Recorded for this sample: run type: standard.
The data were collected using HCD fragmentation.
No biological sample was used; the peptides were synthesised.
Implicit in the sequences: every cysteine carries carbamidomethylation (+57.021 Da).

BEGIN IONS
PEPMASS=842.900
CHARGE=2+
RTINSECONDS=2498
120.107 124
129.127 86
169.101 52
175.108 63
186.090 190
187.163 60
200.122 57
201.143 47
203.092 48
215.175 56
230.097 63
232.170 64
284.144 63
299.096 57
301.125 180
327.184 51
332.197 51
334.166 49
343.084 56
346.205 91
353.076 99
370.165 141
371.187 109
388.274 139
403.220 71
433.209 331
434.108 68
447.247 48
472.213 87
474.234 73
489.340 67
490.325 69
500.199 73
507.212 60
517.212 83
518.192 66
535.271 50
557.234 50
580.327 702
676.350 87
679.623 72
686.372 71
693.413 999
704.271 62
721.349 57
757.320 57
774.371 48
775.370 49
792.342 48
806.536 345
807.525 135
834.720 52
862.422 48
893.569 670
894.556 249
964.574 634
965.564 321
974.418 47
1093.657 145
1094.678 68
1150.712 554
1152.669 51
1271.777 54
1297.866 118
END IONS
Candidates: {"ANDSFGEASIIFSNGR": "about even, 60%", "none of these": "about even, 40%"}
Measured neutral mass: 1683.785 Da
Marked peaks: 186.090 b2+, 433.209 y4+, 447.247 y8++, 517.212 b5-H2O+, 518.192 b5-NH3+, 676.350 y6-NH3+, 974.418 b10-H2O+